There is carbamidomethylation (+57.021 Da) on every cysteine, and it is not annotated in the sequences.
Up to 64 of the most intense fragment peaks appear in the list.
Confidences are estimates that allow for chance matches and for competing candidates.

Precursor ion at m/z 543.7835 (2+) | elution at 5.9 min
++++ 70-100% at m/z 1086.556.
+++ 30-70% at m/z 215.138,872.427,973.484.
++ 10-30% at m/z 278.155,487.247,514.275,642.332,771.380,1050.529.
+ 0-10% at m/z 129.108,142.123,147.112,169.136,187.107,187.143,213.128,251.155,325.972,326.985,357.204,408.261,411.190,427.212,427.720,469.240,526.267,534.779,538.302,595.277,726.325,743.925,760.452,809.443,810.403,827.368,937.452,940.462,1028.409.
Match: ITTEQHVMK
Reliability: confident
Mods: none
Theoretical neutral mass: 1085.5539 Da
Bond coverage: 7 of 8
Precursor neutral mass: 1085.552 Da
Order not shown by the fragments: H6-V7
Peak identities: p at 1086.556 | y7 at 872.427 | y8 at 973.484 | b2 at 215.138 | y6 at 771.380 | y8++ at 487.247 | y5 at 642.332 | y2 at 278.155 | y4 at 514.275 | p-H2O++ at 534.779 | a2 at 187.143 | y7-H2O++ at 427.720 | b8 at 940.462 | b4-H2O at 427.212 | y1 at 147.112

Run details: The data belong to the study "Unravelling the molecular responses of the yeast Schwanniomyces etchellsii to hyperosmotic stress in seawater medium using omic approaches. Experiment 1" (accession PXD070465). The sample: organism: Schwanniomyces etchellsii; strain: CECT 11406; material: yeast cells. Peptides were generated by digestion with trypsin. Measured on TripleTOF 6600+.